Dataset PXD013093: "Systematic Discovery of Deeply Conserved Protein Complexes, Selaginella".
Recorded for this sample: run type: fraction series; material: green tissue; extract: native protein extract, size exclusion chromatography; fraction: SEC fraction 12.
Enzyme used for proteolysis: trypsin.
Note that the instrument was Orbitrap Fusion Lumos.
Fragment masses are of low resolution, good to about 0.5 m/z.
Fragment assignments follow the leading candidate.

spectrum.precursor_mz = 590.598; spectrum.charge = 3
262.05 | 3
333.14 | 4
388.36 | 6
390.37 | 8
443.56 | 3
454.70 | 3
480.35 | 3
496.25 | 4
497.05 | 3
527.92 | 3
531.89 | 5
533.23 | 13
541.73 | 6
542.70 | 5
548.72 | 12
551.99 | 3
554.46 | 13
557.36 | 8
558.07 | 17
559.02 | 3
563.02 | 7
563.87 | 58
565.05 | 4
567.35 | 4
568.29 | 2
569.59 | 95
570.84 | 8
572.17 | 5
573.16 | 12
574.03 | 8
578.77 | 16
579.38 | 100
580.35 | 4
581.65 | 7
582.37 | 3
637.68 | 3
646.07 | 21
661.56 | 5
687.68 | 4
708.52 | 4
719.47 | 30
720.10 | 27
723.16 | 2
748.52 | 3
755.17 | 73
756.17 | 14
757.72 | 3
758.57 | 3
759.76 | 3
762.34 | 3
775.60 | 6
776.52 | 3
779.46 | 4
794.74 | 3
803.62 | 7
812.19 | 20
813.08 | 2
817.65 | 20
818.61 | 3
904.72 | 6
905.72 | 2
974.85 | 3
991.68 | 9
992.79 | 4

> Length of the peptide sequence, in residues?
Number of residues: 16.

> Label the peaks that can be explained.
755.17: y14++; 719.47: y13++; 646.07: y12++; 812.19: y15++ or b15++; 991.68: y9+; 390.37: b7++; 531.89: y10++; 992.79: y9+ isotope; 496.25: y9++; 333.14: b3+; 262.05: b2+

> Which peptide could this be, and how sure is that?
M[Oxidation]NAM[Oxidation]NNASENASDLKK [99%]

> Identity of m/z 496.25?
The signal at m/z 496.25 is annotated y9++: the last 9 residues (SENASDLKK), charge 2+.

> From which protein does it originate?
F-ATPase gamma subunit (SELMODRAFT_73428, D8QQG6), residues 328 to 343 (shared; other genes: 1).

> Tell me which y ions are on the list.
y9, y10, y12, y13 and y14.